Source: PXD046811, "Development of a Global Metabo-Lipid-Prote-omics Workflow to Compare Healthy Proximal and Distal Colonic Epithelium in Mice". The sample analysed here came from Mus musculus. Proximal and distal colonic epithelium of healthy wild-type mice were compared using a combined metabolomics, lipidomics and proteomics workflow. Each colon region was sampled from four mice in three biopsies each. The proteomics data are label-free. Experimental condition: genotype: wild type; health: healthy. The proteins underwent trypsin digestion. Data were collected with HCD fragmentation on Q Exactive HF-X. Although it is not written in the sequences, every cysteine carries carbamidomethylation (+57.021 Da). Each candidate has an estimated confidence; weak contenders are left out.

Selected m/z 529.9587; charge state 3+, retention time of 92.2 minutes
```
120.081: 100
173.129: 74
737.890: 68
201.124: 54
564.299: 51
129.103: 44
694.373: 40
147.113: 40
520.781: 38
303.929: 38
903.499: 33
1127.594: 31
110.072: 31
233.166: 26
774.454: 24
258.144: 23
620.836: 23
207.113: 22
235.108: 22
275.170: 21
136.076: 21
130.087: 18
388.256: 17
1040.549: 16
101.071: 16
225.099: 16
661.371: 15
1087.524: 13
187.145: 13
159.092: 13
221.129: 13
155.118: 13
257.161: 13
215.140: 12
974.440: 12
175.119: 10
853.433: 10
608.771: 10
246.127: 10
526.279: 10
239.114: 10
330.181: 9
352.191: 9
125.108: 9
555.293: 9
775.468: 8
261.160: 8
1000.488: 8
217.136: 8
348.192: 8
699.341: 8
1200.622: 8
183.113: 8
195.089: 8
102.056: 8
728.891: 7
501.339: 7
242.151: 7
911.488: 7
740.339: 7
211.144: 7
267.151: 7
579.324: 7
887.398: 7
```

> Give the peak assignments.
147.113 (y1 +K); 275.170 (y2 +Q); 388.256 (y3 +L); 501.339 (y4 +L); 661.371 (y5 +C); 774.454 (y6 +L); 903.499 (y7 +E); 1040.549 (y8 +H); 520.781 (y8^2+); 1127.594 (y9 +S); 564.299 (y9^2+); 620.836 (y10^2+ +I); 694.373 (y11^2+ +F); 737.890 (y12^2+ +S); 201.124 (b2 +LS); 348.192 (b3 +F); 1087.524 (b9); 129.103 (y1-H2O); 130.087 (y1-NH3); 257.161 (y2-H2O); 258.144 (y2-NH3); 555.293 (y9-H2O^2+); 728.891 (y12-H2O^2+); 183.113 (b2-H2O); 330.181 (b3-H2O); 173.129 (a2); 207.113 (internal SF-CO); 225.099 (internal SH); 233.166 (internal FI-CO); 235.108 (internal SF); 242.151 (internal LQ); 261.160 (internal FI); 101.071 (immonium Q); 102.056 (immonium E); 110.072 (immonium H); 120.081 (immonium F)

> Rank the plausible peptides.
LSFISHELCLLQK
Estimated confidence: 0.99